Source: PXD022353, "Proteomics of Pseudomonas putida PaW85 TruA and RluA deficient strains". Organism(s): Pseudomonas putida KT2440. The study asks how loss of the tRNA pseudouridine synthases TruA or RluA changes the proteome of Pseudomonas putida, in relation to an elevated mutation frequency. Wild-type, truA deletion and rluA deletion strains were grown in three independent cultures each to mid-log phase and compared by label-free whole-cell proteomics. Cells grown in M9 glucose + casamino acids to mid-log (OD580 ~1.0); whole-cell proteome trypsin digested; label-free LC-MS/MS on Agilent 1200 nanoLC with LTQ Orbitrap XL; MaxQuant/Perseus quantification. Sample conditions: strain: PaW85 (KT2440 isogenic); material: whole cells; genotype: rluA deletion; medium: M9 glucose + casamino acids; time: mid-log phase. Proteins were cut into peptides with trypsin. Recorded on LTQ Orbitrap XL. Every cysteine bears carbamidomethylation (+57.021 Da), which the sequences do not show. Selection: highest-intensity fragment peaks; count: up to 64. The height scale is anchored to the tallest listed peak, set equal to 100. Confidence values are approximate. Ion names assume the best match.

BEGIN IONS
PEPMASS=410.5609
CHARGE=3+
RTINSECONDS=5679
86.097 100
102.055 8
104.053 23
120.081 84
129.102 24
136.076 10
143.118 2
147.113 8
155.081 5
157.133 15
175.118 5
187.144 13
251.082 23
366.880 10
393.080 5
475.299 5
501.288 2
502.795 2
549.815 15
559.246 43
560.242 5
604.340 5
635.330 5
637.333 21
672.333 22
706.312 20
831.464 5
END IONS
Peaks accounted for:
147.113 → y1
475.299 → y4
604.340 → y5
831.464 → y8
501.288 → y10++
549.815 → y11++
366.880 → y11+++
129.102 → y1-H2O
86.097 → Imm-L/I
102.055 → Imm-E
104.053 → Imm-M
Possible identities:
* MPGIGGLEATRK (very high, 99%)
Molecular formula: C52H92N16O16S; Share of listed intensity explained: 43%; Protein match: Response regulator GacA (uvrY, Q88FJ6); Residues: 57-68; Protein's organism: Pseudomonas putida; Observed mass: 1228.661 Da; Order taken from the database: G3-I4, G5-L7, A9-R11